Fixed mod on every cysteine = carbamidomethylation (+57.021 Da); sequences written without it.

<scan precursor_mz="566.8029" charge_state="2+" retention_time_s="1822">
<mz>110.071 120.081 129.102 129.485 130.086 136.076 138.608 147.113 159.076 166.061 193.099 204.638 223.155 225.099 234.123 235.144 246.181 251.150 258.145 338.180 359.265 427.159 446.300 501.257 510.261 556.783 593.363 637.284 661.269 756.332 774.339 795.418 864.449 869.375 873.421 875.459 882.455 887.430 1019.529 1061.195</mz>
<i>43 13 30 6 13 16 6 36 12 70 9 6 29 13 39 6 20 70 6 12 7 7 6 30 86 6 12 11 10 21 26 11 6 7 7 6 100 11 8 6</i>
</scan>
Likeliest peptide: IHSSDFSLVK - 0.99
Mods: none
Error: -1.0 ppm
From protein: Nesprin-1 (SYNE1, Q8NF91)
Organism: Homo sapiens
Observed mass: 1131.591 Da
Peak identities:
110.071,imm. H
120.081,imm. F
129.102,y1-H2O+
130.086,y1-NH3+
147.113,y1+
223.155,a2+
225.099,internal-HS
246.181,y2+
251.150,b2+
338.180,b3+
359.265,y3+
427.159,internal-HSSD
446.300,y4+
501.257,y9-H2O++
510.261,y9++
593.363,y5+
756.332,b7-H2O+
774.339,b7+
795.418,y7+
864.449,y8-H2O+
882.455,y8+
887.430,b8+
1019.529,y9+

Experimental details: The biological material was derived from Homo sapiens. The digestion used trypsin. Tandem mass spectra were obtained by HCD.